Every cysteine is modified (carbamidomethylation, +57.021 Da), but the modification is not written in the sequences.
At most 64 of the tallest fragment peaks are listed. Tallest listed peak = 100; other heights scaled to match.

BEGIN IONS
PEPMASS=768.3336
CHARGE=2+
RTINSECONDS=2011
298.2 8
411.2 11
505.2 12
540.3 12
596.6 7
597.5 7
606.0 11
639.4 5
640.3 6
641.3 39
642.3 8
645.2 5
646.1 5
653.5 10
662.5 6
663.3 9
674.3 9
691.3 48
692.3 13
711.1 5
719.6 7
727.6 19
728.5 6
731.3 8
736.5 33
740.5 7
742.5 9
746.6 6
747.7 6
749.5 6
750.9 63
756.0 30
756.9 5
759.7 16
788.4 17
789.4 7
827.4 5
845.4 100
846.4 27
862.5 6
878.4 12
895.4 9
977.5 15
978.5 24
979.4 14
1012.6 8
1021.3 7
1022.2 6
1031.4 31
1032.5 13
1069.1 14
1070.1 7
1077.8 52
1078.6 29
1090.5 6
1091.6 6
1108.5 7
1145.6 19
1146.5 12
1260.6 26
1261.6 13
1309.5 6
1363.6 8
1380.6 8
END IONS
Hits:
  M[Oxidation]QDNWGFTELAAH (0.99)
Modifications: oxidation on M1 | Monoisotopic mass: 1534.6511 Da | Matched intensity: 56% | Backbone bonds with an ion: 11 of 12 | Species: Mycobacterium tuberculosis | Neutral mass: 1534.653 Da
Annotated peaks:
845.4,y(8)
691.3,b(5)
641.3,y(6)
1031.4,y(9)
846.4,y(8) 13C
1260.6,y(11)
978.5,b(8)-H2O
1145.6,y(10)
788.4,y(7)
759.7,prec-H2O(2+)
979.4,b(8)-H2O 13C
1261.6,y(11) 13C
1032.5,y(9) 13C
692.3,b(5) 13C
505.2,b(4)
878.4,b(7)-NH3
540.3,y(5)
1146.5,y(10) 13C
411.2,y(4)
674.3,b(5)-NH3
663.3,a(5)
895.4,b(7)
1380.6,b(12)
1363.6,b(12)-NH3
642.3,y(6) 13C
298.2,y(3)
789.4,y(7) 13C
1108.5,b(9)-NH3
1309.5,b(11)
827.4,y(8)-H2O

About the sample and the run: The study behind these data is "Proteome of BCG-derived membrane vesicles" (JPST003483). The material is from Mycobacterium tuberculosis variant bovis BCG. Sample conditions: strain: BCG; material: membrane vesicles; extract: SDS-PAGE in-gel tryptic digest. Protein digestion was performed with trypsin. These spectra were measured on LTQ Orbitrap Velos Pro. Fragments were measured at unit resolution, so match them within 0.5 m/z.